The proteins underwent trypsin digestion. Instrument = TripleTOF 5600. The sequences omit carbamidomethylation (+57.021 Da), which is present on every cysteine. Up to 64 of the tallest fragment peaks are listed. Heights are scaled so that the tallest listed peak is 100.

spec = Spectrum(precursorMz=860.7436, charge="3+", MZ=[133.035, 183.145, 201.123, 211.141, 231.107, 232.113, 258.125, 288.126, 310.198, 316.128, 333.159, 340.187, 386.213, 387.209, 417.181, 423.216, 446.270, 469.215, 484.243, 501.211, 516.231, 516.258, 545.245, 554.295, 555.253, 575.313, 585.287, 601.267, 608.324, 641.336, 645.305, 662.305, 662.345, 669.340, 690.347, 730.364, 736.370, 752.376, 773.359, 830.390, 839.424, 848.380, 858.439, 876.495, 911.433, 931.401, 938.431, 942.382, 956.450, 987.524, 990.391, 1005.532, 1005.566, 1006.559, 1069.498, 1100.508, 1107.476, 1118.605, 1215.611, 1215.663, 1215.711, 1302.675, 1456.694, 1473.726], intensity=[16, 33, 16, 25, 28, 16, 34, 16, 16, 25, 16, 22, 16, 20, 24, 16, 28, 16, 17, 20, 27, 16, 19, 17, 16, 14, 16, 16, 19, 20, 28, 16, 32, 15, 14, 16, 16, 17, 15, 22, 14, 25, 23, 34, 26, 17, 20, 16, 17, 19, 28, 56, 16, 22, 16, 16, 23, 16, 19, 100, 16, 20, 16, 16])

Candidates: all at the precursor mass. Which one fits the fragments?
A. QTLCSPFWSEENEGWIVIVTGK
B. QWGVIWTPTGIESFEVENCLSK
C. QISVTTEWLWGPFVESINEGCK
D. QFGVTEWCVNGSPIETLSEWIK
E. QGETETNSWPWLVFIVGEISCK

It is D, QFGVTEWCVNGSPIETLSEWIK.

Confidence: 0.99
Peaks accounted for:
y3 +WIK	446.270
y4 +E	575.313
y5 +S	662.345
y7 +TL	876.495
y8 +E	1005.532
y9 +I	1118.605
y10 +P	1215.663
y10++	608.324
y11 +S	1302.675
y13 +NG	1473.726
b3 +QFG	333.159
b6 +VTE	662.305
b7 +W	848.380
b9 +CV	1107.476
y5-NH3	645.305
y8-H2O	987.524
y13-NH3	1456.694
b2-H2O	258.125
b3-NH3	316.128
b5-NH3	516.231
b7-H2O	830.390
b8-H2O	990.391